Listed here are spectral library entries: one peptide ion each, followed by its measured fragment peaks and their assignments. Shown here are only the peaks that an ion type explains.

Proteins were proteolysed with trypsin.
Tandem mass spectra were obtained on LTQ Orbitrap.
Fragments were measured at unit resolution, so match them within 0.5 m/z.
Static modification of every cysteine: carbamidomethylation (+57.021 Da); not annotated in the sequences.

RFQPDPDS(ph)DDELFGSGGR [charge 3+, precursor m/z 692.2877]
	[376.32, 73] (y4)
	[432.25, 91] (b3)
	[433.25, 455] (y5)
	[580.30, 468] (y6)
	[627.22, 81] (b10^2+ or b5-NH3)
	[683.01, 162] (b11-H2O^2+)
	[699.33, 134] (b12-H3PO4^2+)
	[716.31, 82] (y13^2+)
	[739.39, 140] (b12-H2O^2+)
	[748.34, 896] (b12^2+)
	[772.97, 165] (b13-H3PO4^2+)
	[801.33, 46] (b14-H3PO4^2+)
	[812.82, 104] (b13-H2O^2+)
	[822.03, 1000] (b13^2+)
	[850.49, 212] (b14^2+)
	[884.85, 66] (b15-H2O^2+)
	[894.06, 187] (b15^2+)
	[922.47, 64] (b16^2+)
How sure: very high, 99%

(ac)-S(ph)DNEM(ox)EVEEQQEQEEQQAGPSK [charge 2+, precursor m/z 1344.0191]
	[459.31, 178] (y5)
	[587.32, 324] (y6)
	[715.37, 453] (y7 or b5)
	[746.25, 228] (b6-H3PO4)
	[844.34, 210] (b6 or y8)
	[845.27, 225] (b7-H3PO4)
	[943.36, 204] (b7)
	[974.23, 471] (b8-H3PO4)
	[1101.79, 395] (y10)
	[1103.50, 1000] (b9-H3PO4)
	[1230.61, 314] (y11)
	[1358.42, 276] (y12)
	[1359.47, 441] (b11-H3PO4)
	[1360.41, 261] (b11-H3PO4 iso1)
	[1486.60, 467] (y13)
	[1615.87, 210] (y14)
	[1616.84, 327] (b13-H3PO4)
	[1744.94, 694] (y15)
	[1745.90, 509] (y15 iso1)
	[1844.15, 314] (y16)
	[1972.93, 257] (y17)
How sure: very high, 99%

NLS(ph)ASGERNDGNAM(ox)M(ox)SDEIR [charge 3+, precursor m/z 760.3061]
	[297.18, 208] (b3-H3PO4)
	[457.21, 265] (y7^2+)
	[652.22, 303] (y18-H3PO4^3+)
	[693.16, 147] (y12^2+)
	[739.25, 199] (b7)
	[748.75, 727] (b14-H2O^2+ or b14-NH3^2+)
	[782.17, 111] (b15-H3PO4^2+)
	[864.19, 367] (y15^2+)
	[907.79, 622] (y16^2+)
	[913.29, 126] (y7)
	[942.95, 1000] (y17^2+)
	[947.49, 141] (b18-H3PO4^2+)
	[977.71, 642] (y18-H3PO4^2+)
	[984.44, 116] (y8)
	[1026.67, 647] (y18^2+)
How sure: high, 85%
Other contenders: NLSAS(ph)GERNDGNAM(ox)M(ox)SDEIR (very low, 10%)